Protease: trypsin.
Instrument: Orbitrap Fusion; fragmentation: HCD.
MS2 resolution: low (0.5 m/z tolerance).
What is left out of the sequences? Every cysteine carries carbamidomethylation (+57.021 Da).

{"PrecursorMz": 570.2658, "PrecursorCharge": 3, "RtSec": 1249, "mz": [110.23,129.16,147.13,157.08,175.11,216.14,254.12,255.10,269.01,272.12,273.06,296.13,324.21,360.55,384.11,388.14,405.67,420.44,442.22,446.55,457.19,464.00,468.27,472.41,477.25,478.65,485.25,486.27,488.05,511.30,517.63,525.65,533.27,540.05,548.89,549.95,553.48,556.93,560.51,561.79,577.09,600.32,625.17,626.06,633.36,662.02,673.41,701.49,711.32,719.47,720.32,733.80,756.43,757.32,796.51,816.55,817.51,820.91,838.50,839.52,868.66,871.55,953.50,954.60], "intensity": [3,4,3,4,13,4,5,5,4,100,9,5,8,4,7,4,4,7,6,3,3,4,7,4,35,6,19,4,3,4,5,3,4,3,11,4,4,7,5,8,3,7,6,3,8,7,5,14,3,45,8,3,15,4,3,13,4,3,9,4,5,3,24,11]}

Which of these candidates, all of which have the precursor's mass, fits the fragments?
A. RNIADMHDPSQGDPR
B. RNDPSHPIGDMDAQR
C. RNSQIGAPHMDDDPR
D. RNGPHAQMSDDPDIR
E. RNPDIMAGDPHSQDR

Candidate A, RNIADMHDPSQGDPR.

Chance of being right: 98%
Explained peaks:
  110.23 immonium H
  129.16 a1+
  175.11 y1+
  272.12 y2+
  477.25 b8++
  633.36 b11++
  662.02 b12++
  701.49 b6+
  719.47 b13++
  756.43 y7+
  757.32 y7+ M+1
  838.50 b7+
  839.52 b7+ M+1
  871.55 y8+
  953.50 b8+
  954.60 b8+ M+1